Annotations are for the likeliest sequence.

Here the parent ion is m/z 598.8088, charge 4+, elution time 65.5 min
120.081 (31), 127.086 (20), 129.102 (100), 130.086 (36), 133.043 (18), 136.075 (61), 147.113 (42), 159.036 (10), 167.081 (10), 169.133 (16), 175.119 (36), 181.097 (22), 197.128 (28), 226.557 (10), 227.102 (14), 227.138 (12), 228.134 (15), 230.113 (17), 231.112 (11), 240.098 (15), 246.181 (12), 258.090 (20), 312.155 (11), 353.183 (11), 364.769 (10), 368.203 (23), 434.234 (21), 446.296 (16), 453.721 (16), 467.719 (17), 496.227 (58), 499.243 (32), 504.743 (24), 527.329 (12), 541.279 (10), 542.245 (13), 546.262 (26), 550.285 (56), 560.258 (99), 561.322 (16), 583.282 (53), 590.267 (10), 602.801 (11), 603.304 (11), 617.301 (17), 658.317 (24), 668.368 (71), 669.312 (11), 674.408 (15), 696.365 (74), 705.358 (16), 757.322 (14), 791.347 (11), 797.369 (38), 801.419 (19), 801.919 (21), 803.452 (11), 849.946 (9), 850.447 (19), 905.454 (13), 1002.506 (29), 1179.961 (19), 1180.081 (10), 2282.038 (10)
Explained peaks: 129.102 y1-H2O | 130.086 y1-NH3 | 147.113 y1 | 246.181 y2 | 368.203 b4 | 446.296 y4 | 467.719 b9(2+) | 496.227 b10(2+) | 499.243 b5 | 560.258 b11(2+) | 561.322 y5 | 658.317 b13-H2O(2+) | 669.312 b7 | 674.408 y6 | 797.369 b8 | 803.452 y7
Top candidate: [Delta:H(2)C(2)]-RGAGMP[Oxidation]GQHGQITQQELDTVVK - 75%; [Delta:H(2)C(2)]-RGAGM[Oxidation]PGQHGQITQQELDTVVK - 15%
Protein's organism: Homo sapiens
Measured neutral mass: 2391.206 Da

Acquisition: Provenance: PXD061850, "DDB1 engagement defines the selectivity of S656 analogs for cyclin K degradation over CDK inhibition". Origin (species): Homo sapiens. Conditions of this sample: strain: OCI-AML5; material: cells. Proteolytic enzyme: trypsin. MS/MS on Q Exactive HF, fragmentation by HCD.